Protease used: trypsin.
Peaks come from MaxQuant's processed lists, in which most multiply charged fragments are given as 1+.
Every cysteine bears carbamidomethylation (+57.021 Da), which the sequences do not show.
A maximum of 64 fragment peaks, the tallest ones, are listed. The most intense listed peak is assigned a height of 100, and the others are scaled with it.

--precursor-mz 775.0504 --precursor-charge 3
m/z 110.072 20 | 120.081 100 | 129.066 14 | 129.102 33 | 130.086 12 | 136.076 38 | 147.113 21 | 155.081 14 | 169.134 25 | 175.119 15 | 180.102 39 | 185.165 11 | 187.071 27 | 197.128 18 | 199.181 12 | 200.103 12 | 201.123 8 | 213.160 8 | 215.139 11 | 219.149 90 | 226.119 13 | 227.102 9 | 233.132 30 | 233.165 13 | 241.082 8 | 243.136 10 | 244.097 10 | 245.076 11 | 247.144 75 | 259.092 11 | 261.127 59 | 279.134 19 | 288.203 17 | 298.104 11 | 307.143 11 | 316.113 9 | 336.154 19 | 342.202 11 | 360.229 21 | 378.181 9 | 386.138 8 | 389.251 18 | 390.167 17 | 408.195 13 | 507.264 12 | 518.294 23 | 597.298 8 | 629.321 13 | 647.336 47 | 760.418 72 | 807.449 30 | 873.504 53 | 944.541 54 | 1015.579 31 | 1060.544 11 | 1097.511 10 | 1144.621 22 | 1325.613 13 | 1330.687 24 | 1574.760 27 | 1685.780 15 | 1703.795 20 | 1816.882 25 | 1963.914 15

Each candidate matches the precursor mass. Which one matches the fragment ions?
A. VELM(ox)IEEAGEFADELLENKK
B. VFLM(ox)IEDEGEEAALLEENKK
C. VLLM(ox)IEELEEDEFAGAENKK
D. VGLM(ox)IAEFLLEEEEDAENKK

The answer is B, VFLM(ox)IEDEGEEAALLEENKK. Looking at matched b and y ions, we get 5 for A, 17 for B, 4 for C and 3 for D.

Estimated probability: 0.99
Matched peaks: immonium F at 120.081; y1-H2O at 129.102; y1-NH3 at 130.086; y1 at 147.113; int EG at 187.071; int IE-CO at 215.139; a2 at 219.149; int LM(ox)-CO at 233.132; int EE-H2O at 241.082; int IE at 243.136; int ED at 245.076; b2 at 247.144; int EE at 259.092; int LM(ox) at 261.127; int EGE-H2O at 298.104; int EGE at 316.113; b3 at 360.229; y3 at 389.251; int M(ox)IE at 390.167; int FLM(ox) at 408.195; b4 at 507.264; y4 at 518.294; y5-H2O at 629.321; y5 at 647.336; y6 at 760.418; y7 at 873.504; y8 at 944.541; y9 at 1015.579; y10 at 1144.621; y12 at 1330.687; y14 at 1574.760; y15-H2O at 1685.780; y15 at 1703.795; y16 at 1816.882; y17 at 1963.914